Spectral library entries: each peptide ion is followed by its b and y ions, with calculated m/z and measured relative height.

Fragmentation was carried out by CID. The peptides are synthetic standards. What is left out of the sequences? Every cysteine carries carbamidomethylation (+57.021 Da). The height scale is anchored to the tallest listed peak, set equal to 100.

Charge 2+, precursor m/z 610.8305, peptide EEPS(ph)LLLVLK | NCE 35
259.092/2 [b2];
260.197/5 [y2];
359.265/4 [y3];
433.262/6 [y7^2];
472.349/6 [y4];
481.788/100 [y8^2];
585.433/4 [y5];
865.516/1 [y7];
962.569/9 [y8]

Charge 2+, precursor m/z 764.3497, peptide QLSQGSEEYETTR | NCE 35
242.150/9 [b2];
276.167/5 [y2];
329.182/5 [b3];
377.214/32 [y3];
457.241/5 [b4];
506.257/45 [y4];
507.722/9 [y8^2];
600.262/32 [y10^2];
643.778/50 [y11^2];
669.320/59 [y5];
700.320/64 [y12^2];
730.337/5 [b7];
798.363/41 [y6];
859.379/5 [b8];
927.405/45 [y7];
1014.437/32 [y8];
1022.443/5 [b9];
1071.459/100 [y9];
1151.485/9 [b10];
1199.517/18 [y10];
1286.550/59 [y11]

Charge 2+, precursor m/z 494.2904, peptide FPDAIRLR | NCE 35
175.119/10 [y1];
245.128/4 [b2];
279.198/2 [y4^2];
288.203/6 [y2];
314.716/100 [y5^2];
360.155/6 [b3];
372.230/47 [y6^2];
407.235/1 [b7^2];
420.756/52 [y7^2];
431.193/3 [b4];
444.304/4 [y3];
557.388/3 [y4];
628.425/6 [y5];
700.378/4 [b6];
743.452/7 [y6];
813.462/8 [b7];
840.505/1 [y7]

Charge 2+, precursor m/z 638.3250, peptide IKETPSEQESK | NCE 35
234.145/7 [y2];
242.186/16 [b2];
354.164/1 [y6^2];
363.187/2 [y3];
371.229/18 [b3];
472.277/15 [b4];
491.246/7 [y4];
565.272/2 [b10^2];
581.783/48 [y10^2];
620.289/13 [y5];
656.361/2 [b6];
707.321/3 [y6];
785.404/7 [b7];
804.373/84 [y7];
905.421/46 [y8];
913.463/3 [b8];
1034.464/100 [y9];
1042.505/19 [b9];
1129.537/4 [b10]